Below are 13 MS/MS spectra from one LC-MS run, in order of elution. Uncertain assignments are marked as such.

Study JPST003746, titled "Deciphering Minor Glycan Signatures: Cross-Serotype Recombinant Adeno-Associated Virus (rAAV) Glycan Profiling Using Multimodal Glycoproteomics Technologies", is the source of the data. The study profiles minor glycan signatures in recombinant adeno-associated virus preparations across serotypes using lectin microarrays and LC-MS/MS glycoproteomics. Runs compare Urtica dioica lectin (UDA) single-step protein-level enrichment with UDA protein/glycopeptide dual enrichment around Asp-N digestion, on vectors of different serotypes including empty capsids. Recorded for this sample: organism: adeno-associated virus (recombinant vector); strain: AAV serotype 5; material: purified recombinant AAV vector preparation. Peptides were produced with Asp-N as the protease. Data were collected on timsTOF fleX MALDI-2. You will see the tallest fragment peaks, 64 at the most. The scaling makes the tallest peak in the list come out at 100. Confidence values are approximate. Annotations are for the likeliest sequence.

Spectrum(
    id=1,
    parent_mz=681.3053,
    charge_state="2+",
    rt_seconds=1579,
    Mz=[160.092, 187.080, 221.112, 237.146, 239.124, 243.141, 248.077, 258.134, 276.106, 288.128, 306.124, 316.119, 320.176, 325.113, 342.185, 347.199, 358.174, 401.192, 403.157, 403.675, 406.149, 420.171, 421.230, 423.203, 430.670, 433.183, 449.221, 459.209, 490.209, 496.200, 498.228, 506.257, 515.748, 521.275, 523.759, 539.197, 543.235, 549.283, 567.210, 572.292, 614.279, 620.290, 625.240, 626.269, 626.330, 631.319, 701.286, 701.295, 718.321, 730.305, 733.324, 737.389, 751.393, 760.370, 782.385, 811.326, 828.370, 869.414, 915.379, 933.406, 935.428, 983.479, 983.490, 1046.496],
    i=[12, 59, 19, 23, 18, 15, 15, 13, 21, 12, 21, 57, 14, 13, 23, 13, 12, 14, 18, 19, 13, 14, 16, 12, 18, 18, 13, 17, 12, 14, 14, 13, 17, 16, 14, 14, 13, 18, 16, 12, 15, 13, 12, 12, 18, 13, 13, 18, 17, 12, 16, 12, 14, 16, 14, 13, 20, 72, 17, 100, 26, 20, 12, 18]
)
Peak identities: {"718.32": "y_6", "933.41": "y_8", "1046.50": "y_9", "523.76": "y_9++", "316.12": "b_3", "701.30": "y_6-NH3", "782.39": "y_7-CH4SO", "828.37": "y_7-H2O", "869.41": "y_8-CH4SO", "498.23": "b_5-H2O", "626.27": "b_6-H2O"}
Rank 1: DAELSQM(+15.99)QTHVS
Match confidence: unlikely
Close rivals: DAELSQMQTH(+15.99)VS [unlikely]

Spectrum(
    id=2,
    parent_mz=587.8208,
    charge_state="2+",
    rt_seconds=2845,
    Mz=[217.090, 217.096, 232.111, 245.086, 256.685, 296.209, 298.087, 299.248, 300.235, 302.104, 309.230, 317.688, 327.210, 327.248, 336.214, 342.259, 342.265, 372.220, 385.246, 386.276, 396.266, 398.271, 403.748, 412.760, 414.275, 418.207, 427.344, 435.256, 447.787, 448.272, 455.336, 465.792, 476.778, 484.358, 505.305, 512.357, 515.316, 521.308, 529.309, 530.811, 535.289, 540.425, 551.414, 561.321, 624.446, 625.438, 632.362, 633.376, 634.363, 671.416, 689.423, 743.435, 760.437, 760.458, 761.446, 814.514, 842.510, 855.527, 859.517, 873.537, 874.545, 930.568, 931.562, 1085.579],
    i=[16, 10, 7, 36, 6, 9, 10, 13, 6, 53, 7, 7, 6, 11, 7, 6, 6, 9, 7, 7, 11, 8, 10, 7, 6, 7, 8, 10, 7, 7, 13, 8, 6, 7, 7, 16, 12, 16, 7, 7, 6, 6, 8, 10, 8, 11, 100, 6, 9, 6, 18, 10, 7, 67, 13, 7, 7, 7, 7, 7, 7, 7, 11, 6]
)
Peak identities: {"632.36": "y_6", "760.46": "y_7", "873.54": "y_8", "930.57": "y_9", "465.79": "y_9++", "302.10": "b_3", "435.26": "b_8++", "1085.58": "b_10", "743.44": "y_7-NH3", "372.22": "y_7-NH3++", "855.53": "y_8-H2O", "521.31": "y_10-H2O++", "414.28": "internal GK(+28.03)IS", "455.34": "internal LKGK(+28.03)", "874.55": "y_8 iso1"}
Rank 1: DEGLKGK(+28.03)ISEA
Match confidence: possible
Close rivals: DEGLKGK(+28.03)LSEA [possible]

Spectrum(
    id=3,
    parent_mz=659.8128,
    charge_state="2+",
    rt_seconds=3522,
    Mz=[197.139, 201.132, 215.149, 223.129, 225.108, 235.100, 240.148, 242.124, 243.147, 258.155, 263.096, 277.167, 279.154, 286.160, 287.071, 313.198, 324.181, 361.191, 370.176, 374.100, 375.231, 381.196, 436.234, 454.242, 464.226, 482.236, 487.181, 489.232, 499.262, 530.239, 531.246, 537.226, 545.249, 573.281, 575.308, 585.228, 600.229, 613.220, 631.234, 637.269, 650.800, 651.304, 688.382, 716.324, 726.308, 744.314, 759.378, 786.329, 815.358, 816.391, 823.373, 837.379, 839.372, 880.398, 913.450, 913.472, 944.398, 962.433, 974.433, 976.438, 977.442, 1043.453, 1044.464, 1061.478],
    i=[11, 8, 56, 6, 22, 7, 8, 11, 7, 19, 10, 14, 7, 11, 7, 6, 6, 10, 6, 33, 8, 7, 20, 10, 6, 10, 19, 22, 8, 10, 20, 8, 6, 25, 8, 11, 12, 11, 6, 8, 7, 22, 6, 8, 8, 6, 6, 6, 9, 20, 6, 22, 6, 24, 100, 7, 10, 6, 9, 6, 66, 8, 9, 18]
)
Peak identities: {"375.23": "y_3", "575.31": "y_5", "688.38": "y_6", "837.38": "y_7", "974.43": "y_8", "1061.48": "y_9", "531.25": "y_9++", "482.24": "b_4", "631.23": "b_5", "744.31": "b_6", "815.36": "b_7", "944.40": "b_8", "1043.45": "b_9", "279.15": "y_5-H2O++", "1044.46": "y_9-NH3", "464.23": "b_4-H2O", "613.22": "b_5-H2O", "726.31": "b_6-H2O", "454.24": "a_4", "716.32": "a_6", "650.80": "p-H2O++", "651.30": "p-NH3++", "487.18": "internal SHC[+45.9877]I"}
Rank 1: EKSHC[+45.9877]IAEVEK
Match confidence: probable
Close rivals: none

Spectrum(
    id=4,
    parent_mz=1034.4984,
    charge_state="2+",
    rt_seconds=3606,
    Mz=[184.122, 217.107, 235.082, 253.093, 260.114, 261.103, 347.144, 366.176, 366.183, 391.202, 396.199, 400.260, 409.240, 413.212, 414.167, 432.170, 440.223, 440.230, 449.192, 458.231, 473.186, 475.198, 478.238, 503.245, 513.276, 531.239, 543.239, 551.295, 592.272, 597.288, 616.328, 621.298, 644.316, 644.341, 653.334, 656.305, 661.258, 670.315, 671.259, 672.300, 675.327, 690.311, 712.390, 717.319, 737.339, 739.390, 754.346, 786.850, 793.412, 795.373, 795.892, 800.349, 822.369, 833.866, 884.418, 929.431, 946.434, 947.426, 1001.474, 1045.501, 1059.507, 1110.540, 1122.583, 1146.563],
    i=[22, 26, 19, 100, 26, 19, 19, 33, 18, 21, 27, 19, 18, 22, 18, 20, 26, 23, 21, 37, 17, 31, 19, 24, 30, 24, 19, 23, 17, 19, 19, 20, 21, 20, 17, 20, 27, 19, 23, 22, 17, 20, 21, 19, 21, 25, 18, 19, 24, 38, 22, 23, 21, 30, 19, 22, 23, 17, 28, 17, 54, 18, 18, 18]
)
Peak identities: {"366.18": "y_3", "793.41": "y_7", "1122.58": "y_10", "458.23": "b_4", "717.32": "b_6", "946.43": "b_8", "1059.51": "b_9", "1146.56": "b_10", "675.33": "y_6-NH3", "440.22": "b_4-H2O", "800.35": "b_7-H2O"}
Rank 1: ELSQMQTQISETNVILSM(+15.99)
Match confidence: possible
Close rivals: none

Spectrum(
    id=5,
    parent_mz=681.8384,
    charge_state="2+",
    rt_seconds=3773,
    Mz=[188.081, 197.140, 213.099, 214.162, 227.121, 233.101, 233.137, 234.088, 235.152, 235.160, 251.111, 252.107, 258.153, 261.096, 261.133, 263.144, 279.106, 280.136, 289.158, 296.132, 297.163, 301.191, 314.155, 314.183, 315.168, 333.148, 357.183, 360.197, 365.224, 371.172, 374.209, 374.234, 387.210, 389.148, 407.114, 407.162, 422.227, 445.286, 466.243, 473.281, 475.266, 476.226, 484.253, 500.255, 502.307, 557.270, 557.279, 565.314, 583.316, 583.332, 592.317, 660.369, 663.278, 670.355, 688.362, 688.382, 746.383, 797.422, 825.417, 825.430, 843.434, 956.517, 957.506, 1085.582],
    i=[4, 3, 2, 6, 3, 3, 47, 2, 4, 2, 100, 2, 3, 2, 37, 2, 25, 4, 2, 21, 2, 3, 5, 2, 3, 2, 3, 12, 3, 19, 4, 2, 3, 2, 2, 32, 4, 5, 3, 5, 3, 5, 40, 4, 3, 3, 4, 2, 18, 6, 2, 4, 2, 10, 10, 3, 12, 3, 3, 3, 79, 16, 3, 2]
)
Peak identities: {"371.17": "y_4", "484.25": "y_5", "583.32": "y_6", "746.38": "y_7", "843.43": "y_8", "422.23": "y_8++", "956.52": "y_9", "407.16": "b_3", "296.13": "y_3-H2O", "466.24": "y_5-H2O", "565.31": "y_6-H2O", "825.43": "y_8-H2O", "389.15": "b_3-H2O", "374.21": "internal LPY"}
Rank 1: DYQLPYVLGSAH
Match confidence: confident
Close rivals: none
PTMs: none
Termini: one end was not made by the enzyme

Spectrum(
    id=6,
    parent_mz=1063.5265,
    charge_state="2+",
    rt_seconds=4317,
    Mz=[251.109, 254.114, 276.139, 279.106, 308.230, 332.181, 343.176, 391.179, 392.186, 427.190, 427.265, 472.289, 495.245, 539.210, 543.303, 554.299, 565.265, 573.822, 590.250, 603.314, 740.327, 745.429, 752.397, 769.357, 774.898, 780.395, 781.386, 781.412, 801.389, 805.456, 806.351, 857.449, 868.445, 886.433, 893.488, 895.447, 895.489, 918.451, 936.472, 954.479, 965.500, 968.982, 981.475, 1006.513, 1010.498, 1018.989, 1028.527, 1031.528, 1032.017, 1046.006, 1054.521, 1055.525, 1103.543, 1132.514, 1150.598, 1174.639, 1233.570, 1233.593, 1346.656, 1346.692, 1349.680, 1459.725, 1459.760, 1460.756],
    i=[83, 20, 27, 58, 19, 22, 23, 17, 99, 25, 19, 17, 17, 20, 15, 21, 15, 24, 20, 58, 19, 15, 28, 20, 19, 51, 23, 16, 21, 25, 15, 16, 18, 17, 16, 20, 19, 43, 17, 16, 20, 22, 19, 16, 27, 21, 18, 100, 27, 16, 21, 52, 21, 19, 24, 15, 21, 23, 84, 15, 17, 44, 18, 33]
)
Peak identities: {"1132.51": "y_10", "1233.57": "y_11", "1346.66": "y_12", "1459.73": "y_13", "392.19": "b_3", "539.21": "b_4", "780.40": "b_6", "893.49": "b_7", "1018.99": "b_17++", "603.31": "b_5-CH4SO", "1010.50": "b_17-NH3++", "752.40": "a_6", "1031.53": "p-CH4SO++", "1054.52": "p-H2O++"}
Rank 1: DYLM(+15.99)KILTERGYSFTTTA
Match confidence: probable
Close rivals: none
PTMs: oxidation on M4
Termini: one end was not made by the enzyme

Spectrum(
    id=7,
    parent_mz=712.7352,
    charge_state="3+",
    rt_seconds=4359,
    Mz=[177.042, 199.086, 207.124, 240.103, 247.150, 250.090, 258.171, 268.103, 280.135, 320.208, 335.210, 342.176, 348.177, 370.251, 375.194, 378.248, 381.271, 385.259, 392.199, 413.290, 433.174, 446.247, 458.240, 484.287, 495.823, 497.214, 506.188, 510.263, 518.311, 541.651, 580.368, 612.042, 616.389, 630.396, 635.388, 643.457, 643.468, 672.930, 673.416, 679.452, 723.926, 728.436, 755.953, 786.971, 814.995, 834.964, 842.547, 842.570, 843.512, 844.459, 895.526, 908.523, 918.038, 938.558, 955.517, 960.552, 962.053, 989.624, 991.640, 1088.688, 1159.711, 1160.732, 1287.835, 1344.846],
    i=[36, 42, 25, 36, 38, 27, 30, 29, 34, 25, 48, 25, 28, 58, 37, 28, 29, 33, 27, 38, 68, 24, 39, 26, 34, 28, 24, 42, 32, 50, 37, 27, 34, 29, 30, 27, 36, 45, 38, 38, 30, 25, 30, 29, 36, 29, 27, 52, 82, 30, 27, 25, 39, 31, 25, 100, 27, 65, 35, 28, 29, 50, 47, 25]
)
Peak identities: {"643.46": "y_5", "842.55": "y_7", "989.62": "y_8", "1088.69": "y_9", "1159.71": "y_10", "580.37": "y_10++", "1287.84": "y_11", "1344.85": "y_12", "672.93": "y_12++", "815.00": "y_15++", "843.51": "y_16++", "960.55": "y_18++", "370.25": "y_3-NH3", "908.52": "y_17-NH3++", "433.17": "b_4-H2O", "342.18": "internal GGNL"}
Rank 1: DTSFGGNLGKAVFQAKKRVL
Match confidence: confident
Close rivals: none
PTMs: none
Termini: one end was not made by the enzyme

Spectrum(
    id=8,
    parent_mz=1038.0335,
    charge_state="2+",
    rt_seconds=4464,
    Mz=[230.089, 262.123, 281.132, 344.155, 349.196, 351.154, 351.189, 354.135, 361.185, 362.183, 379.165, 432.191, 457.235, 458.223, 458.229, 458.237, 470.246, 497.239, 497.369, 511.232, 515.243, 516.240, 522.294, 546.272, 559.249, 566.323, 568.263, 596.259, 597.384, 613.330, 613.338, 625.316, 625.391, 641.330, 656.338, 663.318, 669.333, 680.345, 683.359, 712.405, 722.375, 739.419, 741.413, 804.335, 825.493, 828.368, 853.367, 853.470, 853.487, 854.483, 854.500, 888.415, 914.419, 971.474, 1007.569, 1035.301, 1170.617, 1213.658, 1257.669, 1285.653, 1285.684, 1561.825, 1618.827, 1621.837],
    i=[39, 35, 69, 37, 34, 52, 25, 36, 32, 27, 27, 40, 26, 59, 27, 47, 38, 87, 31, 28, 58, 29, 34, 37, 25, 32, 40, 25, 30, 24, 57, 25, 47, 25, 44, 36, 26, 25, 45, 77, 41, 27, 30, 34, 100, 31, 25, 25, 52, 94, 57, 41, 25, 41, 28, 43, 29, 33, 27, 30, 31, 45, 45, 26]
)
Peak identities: {"458.22": "y_5", "515.24": "y_6", "641.33": "b_6", "853.49": "b_8", "1007.57": "b_10", "1170.62": "b_11", "888.42": "y_9-NH3", "511.23": "b_5-NH3", "613.34": "a_6", "825.49": "a_8"}
Rank 1: DQARGLVLPGYNYLGPGN(+0.98)GL
Match confidence: possible
Close rivals: DQARGLVLPGYN(+0.98)YLGPGNGL [unlikely]

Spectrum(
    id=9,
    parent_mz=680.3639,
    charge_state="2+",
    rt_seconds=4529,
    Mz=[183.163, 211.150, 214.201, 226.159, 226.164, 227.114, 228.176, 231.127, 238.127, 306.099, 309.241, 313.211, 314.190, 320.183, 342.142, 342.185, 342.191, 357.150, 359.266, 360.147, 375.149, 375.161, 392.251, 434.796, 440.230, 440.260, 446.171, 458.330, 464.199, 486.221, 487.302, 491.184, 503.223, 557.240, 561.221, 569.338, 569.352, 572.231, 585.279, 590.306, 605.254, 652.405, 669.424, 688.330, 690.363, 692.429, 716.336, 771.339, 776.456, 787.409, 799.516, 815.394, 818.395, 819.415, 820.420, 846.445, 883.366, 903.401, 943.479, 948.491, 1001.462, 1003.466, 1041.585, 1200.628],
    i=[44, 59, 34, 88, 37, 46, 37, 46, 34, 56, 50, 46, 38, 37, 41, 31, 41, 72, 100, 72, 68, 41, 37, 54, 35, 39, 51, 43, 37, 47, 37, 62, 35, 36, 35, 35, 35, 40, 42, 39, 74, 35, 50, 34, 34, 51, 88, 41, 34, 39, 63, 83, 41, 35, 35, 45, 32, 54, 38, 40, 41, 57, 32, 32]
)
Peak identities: {"359.27": "y_3", "458.33": "y_4", "799.52": "y_7", "948.49": "y_8", "561.22": "b_5", "771.34": "b_7", "1001.46": "b_9"}
Rank 1: GEPKC[+45.9877]PLMVKVL
Match confidence: unlikely
Close rivals: none

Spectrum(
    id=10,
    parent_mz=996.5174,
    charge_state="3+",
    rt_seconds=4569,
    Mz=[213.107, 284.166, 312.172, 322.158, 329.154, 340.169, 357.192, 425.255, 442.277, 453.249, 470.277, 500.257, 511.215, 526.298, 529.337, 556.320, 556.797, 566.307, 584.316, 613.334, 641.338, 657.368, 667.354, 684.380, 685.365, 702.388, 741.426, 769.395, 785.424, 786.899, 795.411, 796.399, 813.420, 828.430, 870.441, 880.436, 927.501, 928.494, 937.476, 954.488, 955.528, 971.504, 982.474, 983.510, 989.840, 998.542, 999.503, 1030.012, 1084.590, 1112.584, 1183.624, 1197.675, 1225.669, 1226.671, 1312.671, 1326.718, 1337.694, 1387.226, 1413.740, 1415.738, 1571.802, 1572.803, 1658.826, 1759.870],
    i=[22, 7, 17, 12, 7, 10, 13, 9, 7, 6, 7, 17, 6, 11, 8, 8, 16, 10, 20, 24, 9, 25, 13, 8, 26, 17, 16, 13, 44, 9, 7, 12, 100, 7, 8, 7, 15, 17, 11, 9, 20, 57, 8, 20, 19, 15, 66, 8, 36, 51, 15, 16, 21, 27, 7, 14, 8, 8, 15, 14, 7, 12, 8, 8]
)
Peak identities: -
Rank 1: unassigned

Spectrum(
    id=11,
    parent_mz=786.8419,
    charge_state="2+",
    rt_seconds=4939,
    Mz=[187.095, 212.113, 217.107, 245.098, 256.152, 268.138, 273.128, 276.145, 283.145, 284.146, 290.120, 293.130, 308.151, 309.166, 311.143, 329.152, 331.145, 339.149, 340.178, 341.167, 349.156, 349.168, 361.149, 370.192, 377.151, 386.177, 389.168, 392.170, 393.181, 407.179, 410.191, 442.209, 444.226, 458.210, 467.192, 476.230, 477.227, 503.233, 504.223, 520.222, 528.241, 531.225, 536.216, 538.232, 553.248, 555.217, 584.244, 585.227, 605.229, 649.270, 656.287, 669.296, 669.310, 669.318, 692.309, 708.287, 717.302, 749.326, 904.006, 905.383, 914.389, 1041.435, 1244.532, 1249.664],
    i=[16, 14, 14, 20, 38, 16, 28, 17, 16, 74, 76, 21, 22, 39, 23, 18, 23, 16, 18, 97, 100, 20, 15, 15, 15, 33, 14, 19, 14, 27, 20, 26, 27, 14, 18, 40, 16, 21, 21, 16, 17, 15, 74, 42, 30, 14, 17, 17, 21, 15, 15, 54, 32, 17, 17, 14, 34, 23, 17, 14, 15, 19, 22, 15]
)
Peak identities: {"329.15": "y_2", "386.18": "y_3", "669.31": "y_5", "349.16": "b_3", "553.25": "b_5", "1244.53": "b_11", "311.14": "y_2-H2O", "331.15": "b_3-H2O", "536.22": "b_5-NH3"}
Rank 1: NAYFGYSTPWGYF
Match confidence: likely
Close rivals: none

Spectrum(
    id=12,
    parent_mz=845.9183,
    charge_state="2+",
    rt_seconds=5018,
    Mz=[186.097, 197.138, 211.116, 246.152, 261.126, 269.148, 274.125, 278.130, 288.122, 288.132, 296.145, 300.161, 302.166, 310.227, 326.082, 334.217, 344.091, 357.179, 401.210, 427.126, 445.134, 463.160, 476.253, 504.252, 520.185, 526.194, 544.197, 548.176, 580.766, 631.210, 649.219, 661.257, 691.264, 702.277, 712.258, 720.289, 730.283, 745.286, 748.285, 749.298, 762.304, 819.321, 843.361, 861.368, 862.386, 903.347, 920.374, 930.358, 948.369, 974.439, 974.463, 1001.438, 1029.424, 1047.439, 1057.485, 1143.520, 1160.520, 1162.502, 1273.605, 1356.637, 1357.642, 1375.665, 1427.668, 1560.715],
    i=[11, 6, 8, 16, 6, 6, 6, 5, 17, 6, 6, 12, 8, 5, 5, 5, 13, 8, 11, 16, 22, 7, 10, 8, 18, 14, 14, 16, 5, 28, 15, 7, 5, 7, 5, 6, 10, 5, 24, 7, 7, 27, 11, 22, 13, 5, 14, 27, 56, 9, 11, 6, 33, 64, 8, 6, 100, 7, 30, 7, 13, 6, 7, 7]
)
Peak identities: {"300.16": "b_3", "357.18": "b_4", "504.25": "b_5", "948.37": "b_9", "1047.44": "b_10", "1160.52": "b_11", "580.77": "b_11++", "1273.61": "b_12", "401.21": "y_4-NH3", "930.36": "b_9-H2O", "1029.42": "b_10-H2O", "1356.64": "b_13-H2O", "1427.67": "b_14-H2O", "476.25": "a_5", "920.37": "a_9", "445.13": "internal C[+45.9877]GHT"}
Rank 1: DALGFC[+45.9877]GHTVILTANL
Match confidence: probable
Close rivals: none

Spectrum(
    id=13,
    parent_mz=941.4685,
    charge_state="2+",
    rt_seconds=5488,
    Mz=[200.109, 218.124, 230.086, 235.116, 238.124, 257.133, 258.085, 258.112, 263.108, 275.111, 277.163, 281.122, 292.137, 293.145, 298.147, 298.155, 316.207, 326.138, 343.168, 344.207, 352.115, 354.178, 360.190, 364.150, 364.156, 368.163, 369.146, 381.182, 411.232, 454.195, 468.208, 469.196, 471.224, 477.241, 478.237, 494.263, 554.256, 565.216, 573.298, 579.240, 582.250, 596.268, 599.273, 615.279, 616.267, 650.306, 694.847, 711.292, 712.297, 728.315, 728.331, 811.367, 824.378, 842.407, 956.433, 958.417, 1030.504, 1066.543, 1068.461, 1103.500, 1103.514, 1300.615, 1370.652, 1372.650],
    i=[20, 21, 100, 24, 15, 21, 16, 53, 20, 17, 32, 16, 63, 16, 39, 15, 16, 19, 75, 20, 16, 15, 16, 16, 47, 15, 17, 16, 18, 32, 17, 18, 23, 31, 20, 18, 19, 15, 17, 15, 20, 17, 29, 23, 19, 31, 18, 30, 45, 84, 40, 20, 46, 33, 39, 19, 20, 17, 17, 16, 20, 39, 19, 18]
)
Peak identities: {"381.18": "y_3", "494.26": "y_4", "471.22": "b_4", "599.27": "b_5", "728.32": "b_6", "956.43": "b_8", "1103.50": "b_9", "364.15": "y_3-NH3", "477.24": "y_4-NH3", "326.14": "b_3-NH3", "454.20": "b_4-NH3", "582.25": "b_5-NH3", "711.29": "b_6-NH3", "824.38": "b_7-NH3", "1300.62": "b_11-NH3", "1370.65": "b_12-H2O"}
Rank 1: DNLQQEIDFLTALYQA
Match confidence: probable
Close rivals: none
PTMs: none
Termini: one end was not made by the enzyme